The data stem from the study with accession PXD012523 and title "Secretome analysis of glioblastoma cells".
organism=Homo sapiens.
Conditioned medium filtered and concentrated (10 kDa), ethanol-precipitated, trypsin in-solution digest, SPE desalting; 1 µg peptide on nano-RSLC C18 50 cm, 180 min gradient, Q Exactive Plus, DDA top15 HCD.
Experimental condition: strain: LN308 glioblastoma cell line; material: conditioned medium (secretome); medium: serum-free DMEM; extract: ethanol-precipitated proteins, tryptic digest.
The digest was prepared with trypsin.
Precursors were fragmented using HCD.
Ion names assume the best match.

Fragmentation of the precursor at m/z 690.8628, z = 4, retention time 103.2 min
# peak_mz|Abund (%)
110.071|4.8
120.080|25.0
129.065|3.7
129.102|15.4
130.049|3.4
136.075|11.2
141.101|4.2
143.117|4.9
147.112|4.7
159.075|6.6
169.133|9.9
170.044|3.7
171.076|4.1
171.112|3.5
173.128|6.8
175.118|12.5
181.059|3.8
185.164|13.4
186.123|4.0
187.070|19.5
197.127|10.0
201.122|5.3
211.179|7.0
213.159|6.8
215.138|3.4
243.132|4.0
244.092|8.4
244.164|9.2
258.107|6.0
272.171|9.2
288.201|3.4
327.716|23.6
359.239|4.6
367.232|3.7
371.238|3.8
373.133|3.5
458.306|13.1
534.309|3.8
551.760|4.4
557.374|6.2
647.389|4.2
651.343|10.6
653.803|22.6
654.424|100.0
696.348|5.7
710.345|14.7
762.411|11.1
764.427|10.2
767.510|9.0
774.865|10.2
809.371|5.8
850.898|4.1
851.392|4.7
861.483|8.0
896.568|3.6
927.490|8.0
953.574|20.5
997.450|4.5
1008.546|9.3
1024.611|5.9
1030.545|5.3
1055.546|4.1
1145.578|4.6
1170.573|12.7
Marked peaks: 175.118: y1 +R | 288.201: y2 +I | 359.239: y3 +A | 458.306: y4 +V | 557.374: y5 +V | 654.424: y6 +P | 327.716: y6 2+ | 767.510: y7 +I | 953.574: y9 +GE | 1024.611: y10 +A | 186.123: b1 +(+57.02)-K | 551.760: b9 2+ | 653.803: b11 2+ +FG | 710.345: b12 2+ +L | 774.865: b13 2+ +E | 997.450: b18 2+ | 809.371: b14-H2O 2+ | 129.065: internal AG | 143.117: internal GL-CO | 159.075: internal GE-CO | 169.133: internal PV-CO | 171.112: internal GL | 173.128: internal LS-CO | 187.070: internal GE | 197.127: internal PV | 201.122: internal LS | 215.138: internal EL-CO | 243.132: internal EL | 258.107: internal AGE | 367.232: internal PVVA | 110.071: H immonium | 120.080: F immonium
Peptide matches:
1) (+57.02)-KTFSHELSDFGLESTAGEIPVVAIR: 35%
2) KTFSH(+57.02)ELSDFGLESTAGEIPVVAIR: 35%
3) K(+57.02)TFSHELSDFGLESTAGEIPVVAIR: 5%
4) none of these: 25%
The site of the modification is ambiguous.
Observed mass: 2759.422 Da